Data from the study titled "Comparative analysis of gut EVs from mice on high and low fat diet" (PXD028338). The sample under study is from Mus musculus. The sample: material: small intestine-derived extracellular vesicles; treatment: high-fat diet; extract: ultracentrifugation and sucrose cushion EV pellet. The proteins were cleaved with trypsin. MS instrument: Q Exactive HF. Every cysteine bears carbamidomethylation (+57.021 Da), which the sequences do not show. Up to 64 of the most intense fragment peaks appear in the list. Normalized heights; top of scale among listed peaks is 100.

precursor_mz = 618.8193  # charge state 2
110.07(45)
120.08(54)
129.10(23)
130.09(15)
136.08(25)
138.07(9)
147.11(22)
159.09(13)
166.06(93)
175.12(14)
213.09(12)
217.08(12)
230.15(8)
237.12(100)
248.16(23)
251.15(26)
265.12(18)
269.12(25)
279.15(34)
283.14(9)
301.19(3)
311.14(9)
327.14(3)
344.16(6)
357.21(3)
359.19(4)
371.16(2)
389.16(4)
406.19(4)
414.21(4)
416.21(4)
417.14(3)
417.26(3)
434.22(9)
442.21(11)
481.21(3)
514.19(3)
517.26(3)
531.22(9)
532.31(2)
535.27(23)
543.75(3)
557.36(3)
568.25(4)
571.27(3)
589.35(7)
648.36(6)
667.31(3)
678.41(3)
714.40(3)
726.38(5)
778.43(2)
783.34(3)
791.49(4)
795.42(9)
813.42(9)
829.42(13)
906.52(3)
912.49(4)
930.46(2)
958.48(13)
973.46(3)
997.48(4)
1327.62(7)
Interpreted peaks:
y1: 147.11
y2: 248.16
y4: 434.22
y5: 535.27
y6: 648.36
y7: 795.42
y8: 958.48
b1: 166.06
b2: 279.15
b3: 442.21
y1-H2O: 129.10
y1-NH3: 130.09
y2-H2O: 230.15
y3-H2O: 359.19
y5-H2O: 517.26
a1: 138.07
a2: 251.15
a3: 414.21
internal YF-CO: 283.14
internal YF: 311.14
immonium H: 110.07
immonium F: 120.08
immonium Y: 136.08
Ranking:
#1 (+27.99)-HIYFITGETK, 90%
Modified residues: formylation on the N-terminus; Formula: C58H85N13O17; Share of listed intensity explained: 59%; Cleavages seen: 8 of 9; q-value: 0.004; Organism: Mus musculus; Neutral mass: 1235.624 Da; Residues the ladder does not order: G7-E8